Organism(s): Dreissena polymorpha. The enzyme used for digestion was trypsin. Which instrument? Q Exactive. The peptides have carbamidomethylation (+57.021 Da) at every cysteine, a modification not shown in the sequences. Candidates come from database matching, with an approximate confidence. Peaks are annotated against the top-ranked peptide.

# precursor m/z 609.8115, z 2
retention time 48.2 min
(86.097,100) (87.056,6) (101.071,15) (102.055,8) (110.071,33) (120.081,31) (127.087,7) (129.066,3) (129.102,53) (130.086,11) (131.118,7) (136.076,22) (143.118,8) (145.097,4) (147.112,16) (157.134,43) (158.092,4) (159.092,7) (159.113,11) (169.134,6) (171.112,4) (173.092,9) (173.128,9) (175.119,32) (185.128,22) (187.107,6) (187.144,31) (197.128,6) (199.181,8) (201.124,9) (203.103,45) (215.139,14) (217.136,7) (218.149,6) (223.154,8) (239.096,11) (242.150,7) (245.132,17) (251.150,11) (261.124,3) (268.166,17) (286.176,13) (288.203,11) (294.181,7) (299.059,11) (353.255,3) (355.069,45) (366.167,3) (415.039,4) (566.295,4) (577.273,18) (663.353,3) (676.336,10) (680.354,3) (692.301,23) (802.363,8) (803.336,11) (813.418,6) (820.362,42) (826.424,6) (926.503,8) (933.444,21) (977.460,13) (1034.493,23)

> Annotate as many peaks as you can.
86.097 (immonium L/I) | 101.071 (immonium Q) | 102.055 (immonium E) | 157.134 (a2+) | 158.092 (y1-NH3+) | 175.119 (y1+) | 185.128 (b2+) | 268.166 (b3-H2O+) | 286.176 (b3+) | 288.203 (y2+) | 577.273 (y4+) | 692.301 (y5+) | 803.336 (y6-NH3+) | 820.362 (y6+) | 933.444 (y7+) | 1034.493 (y8+)

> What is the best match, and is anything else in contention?
ALTLQDCEIR
Posterior probability: 99%